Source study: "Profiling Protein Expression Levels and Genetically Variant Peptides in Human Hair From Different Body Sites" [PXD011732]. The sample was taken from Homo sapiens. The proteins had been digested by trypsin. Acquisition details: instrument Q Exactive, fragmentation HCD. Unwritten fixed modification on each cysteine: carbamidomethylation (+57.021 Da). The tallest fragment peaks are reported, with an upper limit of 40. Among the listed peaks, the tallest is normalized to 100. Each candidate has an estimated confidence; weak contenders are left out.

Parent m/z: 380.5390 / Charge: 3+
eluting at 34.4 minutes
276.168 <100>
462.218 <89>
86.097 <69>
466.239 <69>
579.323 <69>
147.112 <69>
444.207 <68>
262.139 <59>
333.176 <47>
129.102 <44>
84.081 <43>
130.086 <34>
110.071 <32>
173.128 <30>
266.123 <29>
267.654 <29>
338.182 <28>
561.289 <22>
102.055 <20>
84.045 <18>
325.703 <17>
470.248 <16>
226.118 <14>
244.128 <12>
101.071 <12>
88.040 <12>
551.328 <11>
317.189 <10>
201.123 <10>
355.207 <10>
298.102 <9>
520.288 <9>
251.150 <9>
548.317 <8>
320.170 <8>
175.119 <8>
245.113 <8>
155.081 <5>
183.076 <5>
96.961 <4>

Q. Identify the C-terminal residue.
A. That is lysine (K).

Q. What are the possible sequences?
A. SLHQLVEADK
Confidence: very high
Other candidates: -

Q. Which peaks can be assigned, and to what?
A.
m/z 462.218: y4+
m/z 86.097: imm. L/I
m/z 466.239: b4+
m/z 579.323: b5+
m/z 147.112: y1+
m/z 444.207: y4-H2O+
m/z 262.139: y2+
m/z 333.176: y3+
m/z 129.102: y1-H2O+
m/z 84.081: imm. K-NH3
m/z 130.086: y1-NH3+
m/z 110.071: imm. H
m/z 173.128: a2+
m/z 266.123: HQ internal
m/z 338.182: b3+
m/z 561.289: y5+
m/z 102.055: imm. E
m/z 84.045: imm. E-H2O
m/z 470.248: y8++
m/z 244.128: y2-H2O+
m/z 101.071: imm. Q
m/z 88.040: imm. D
m/z 551.328: a5+
m/z 201.123: b2+
m/z 251.150: LH internal
m/z 320.170: b3-H2O+
m/z 245.113: y2-NH3+

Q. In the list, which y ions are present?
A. y1, y2, y3, y4, y5 and y8.